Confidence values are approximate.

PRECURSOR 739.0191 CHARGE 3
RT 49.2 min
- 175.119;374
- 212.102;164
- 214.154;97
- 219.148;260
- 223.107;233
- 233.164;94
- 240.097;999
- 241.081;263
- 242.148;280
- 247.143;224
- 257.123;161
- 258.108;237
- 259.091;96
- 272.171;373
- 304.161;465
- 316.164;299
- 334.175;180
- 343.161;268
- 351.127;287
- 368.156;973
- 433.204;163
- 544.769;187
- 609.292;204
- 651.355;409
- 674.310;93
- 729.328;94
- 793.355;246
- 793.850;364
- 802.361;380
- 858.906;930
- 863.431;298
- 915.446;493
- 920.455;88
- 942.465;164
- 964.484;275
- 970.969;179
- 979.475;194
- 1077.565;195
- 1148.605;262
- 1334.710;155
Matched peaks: 240.097 b2-18, 368.156 b3-18, 858.906 y13^2+, 915.446 y14^2+, 304.161 y2, 802.361 y12^2+, 175.119 y1, 793.850 y12-17^2+, 242.148 int(QL), 241.081 b2-17, 793.355 y12-18^2+, 258.108 b2, 609.292 y9^2+, 979.475 y15^2+, 544.769 y8^2+, 970.969 y15-17^2+, 942.465 y7-17, 433.204 y3, 257.123 int(QQ), 214.154 int(QL-28), 259.091 int(EE), 729.328 y11-18^2+
Best hit: EQQLLQEEEEELQREER - secure, 99%
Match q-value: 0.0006; From protein: Trichohyalin (TCHH, Q07283); Measured neutral mass: 2214.035 Da; Order not fixed by the main ion series: E1-Q2, Q6-E8, E10-R14

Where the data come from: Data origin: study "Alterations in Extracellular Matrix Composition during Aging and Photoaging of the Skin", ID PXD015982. The sample analysed here came from Homo sapiens. Proteolysis was carried out with trypsin. Mass spectrometer used: LTQ Orbitrap Velos.